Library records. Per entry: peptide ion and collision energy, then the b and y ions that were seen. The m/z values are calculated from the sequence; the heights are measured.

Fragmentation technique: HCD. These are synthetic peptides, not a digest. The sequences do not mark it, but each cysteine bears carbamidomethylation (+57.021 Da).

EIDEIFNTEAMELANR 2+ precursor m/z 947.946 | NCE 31
175.119 (8.4) y1
243.134 (11.5) b2
289.162 (8.5) y2
358.161 (32.3) b3
360.199 (13.2) y3
473.283 (17.7) y4
487.203 (39.9) b4
600.288 (9.0) b5
602.326 (13.0) y5
733.366 (17.0) y6
747.356 (1.9) b6
804.403 (28.3) y7
933.446 (28.0) y8
1034.494 (30.2) y9
1148.536 (54.6) y10
1295.605 (100.0) y11
1408.689 (19.8) y12
1537.732 (4.0) y13
1652.758 (5.3) y14

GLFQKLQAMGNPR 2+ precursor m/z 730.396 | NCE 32
175.119 (34.3) y1
272.172 (33.4) y2
318.181 (15.9) b3
443.236 (11.8) y4
507.779 (10.7) y9 2+
574.277 (20.4) y5
645.314 (47.9) y6
687.419 (11.6) b6
773.372 (70.9) y7
886.456 (100.0) y8
1014.551 (52.2) y9
1142.610 (19.2) y10

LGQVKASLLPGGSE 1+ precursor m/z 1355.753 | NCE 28
299.171 (9.9) b3
398.240 (8.1) b4
446.188 (7.9) y5
526.335 (4.5) b5
559.272 (3.1) y6
597.372 (14.9) b6
684.404 (8.4) b7
759.388 (0.5) y8
797.488 (25.2) b8
830.425 (1.1) y9
910.572 (100.0) b9
958.520 (5.5) y10
1007.625 (3.1) b10
1057.589 (1.3) y11
1064.646 (1.9) b11
1121.668 (2.9) b12
1185.647 (0.6) y12
1208.700 (3.2) b13

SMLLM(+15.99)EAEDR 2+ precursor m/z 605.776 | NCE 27
175.119 (8.4) y1
219.080 (73.5) b2
290.146 (10.9) y2
332.164 (59.3) b3
383.655 (12.5) y6 2+
419.188 (10.8) y3
440.197 (24.9) y7 2+
445.248 (10.3) b4
490.226 (22.2) y4
496.740 (47.2) y8 2+
562.260 (5.6) y9 2+
592.283 (3.9) b5
619.268 (43.8) y5
721.326 (2.3) b6
766.304 (100.0) y6
792.363 (1.4) b7
879.388 (77.0) y7
992.472 (48.8) y8

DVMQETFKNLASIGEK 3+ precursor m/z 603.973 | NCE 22
147.113 (0.7) y1
215.103 (14.0) b2
333.177 (0.9) y3
346.143 (3.0) b3
446.261 (0.5) y4
474.202 (0.7) b4
480.280 (0.9) y9 2+
533.293 (7.5) y5
547.253 (2.4) b9 2+
604.330 (100.0) y6
639.313 (0.9) b11 2+
668.859 (6.5) y12 2+
717.414 (1.7) y7
732.888 (13.9) y13 2+
798.409 (78.1) y14 2+
831.457 (3.3) y8
1093.498 (2.3) b9

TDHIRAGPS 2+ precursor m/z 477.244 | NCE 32
106.050 (25.7) y1
203.103 (45.5) y2
217.082 (11.5) b2
354.141 (17.7) b3
369.206 (100.0) y7 2+
376.196 (11.9) b7 2+
426.720 (14.6) y8 2+
487.262 (36.4) y5
600.346 (89.2) y6
737.405 (35.3) y7
751.385 (11.6) b7

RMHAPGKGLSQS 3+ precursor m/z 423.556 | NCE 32
106.050 (19.5) y1
213.108 (54.5) b3 2+
248.626 (14.9) b4 2+
288.149 (18.5) b2
325.663 (2.4) b6 2+
387.211 (5.2) y8 2+
389.711 (2.7) b7 2+
418.221 (15.9) b8 2+
425.208 (100.0) b3
474.763 (7.7) b9 2+
496.245 (55.1) b4
518.279 (5.6) b10 2+
650.319 (6.2) b6
676.362 (4.2) y7
773.415 (14.9) y8

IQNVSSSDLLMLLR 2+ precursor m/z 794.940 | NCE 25
175.119 (6.7) y1
242.150 (62.9) b2
288.203 (8.0) y2
356.193 (42.6) b3
401.287 (10.4) y3
455.261 (30.3) b4
532.328 (13.2) y4
542.293 (5.0) b5
629.325 (1.4) b6
645.412 (7.9) y5
674.369 (2.0) y12 2+
716.357 (1.2) b7
738.398 (9.7) y13 2+
758.496 (6.0) y6
831.384 (1.5) b8
873.523 (8.3) y7
944.468 (2.0) b9
960.555 (15.0) y8
1047.587 (25.3) y9
1057.552 (2.7) b10
1134.619 (100.0) y10
1188.593 (2.1) b11
1233.687 (18.3) y11
1301.677 (1.0) b12
1347.730 (59.8) y12
1414.761 (0.4) b13